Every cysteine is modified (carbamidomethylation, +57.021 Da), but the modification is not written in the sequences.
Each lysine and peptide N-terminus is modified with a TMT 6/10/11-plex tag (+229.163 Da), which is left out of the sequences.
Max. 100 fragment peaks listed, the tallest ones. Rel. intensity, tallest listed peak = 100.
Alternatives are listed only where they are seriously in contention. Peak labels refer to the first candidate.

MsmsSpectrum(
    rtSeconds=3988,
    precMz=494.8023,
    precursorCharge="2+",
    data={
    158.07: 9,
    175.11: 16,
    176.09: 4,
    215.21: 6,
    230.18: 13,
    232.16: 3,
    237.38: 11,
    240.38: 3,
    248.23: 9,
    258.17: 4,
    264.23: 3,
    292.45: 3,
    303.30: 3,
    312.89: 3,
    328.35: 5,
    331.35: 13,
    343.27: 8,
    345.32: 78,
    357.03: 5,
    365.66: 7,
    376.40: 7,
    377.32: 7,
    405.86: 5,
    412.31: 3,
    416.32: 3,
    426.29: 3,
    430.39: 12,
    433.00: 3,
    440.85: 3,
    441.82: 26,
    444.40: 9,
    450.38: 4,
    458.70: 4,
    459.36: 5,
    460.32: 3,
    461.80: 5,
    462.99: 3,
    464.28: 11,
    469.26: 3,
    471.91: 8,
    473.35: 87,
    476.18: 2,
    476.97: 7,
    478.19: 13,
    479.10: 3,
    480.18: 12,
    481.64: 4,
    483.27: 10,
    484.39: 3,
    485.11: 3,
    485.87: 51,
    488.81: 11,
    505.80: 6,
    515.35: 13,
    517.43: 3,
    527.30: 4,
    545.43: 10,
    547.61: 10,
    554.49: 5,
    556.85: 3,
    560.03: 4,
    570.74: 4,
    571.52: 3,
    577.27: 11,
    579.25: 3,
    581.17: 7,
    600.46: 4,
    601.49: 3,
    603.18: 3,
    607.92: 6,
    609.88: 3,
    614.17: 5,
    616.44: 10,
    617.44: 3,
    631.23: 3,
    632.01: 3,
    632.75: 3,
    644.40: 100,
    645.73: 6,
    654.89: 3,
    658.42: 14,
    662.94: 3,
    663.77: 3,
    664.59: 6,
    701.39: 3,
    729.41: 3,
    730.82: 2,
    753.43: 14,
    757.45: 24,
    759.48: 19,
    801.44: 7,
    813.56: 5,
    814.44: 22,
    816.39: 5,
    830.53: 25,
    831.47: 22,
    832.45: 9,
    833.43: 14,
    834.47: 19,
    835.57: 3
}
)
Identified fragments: 175.11 (y1), 232.16 (y2), 345.32 (y3), 545.43 (y5), 658.42 (y6), 331.35 (b1), 444.40 (b2), 515.35 (b3), 644.40 (b4), 757.45 (b5), 814.44 (b6), 158.07 (y1-NH3), 527.30 (y5-H2O), 426.29 (b2-H2O), 303.30 (a1), 416.32 (a2), 616.44 (a4), 485.87 (precursor-H2O++)
Candidate: TLAEIGR, 0.98
Modifications: only the fixed ones

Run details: The sample analysed here came from Paratrimastix pyriformis. Experimental condition: material: cells; tmt channels: differential centrifugation subcellular fractions (LOPIT). Proteins were subjected to digestion with trypsin. The measurements used Orbitrap Fusion as the mass spectrometer and CID for fragmentation. Fragment masses are of low resolution, good to about 0.5 m/z.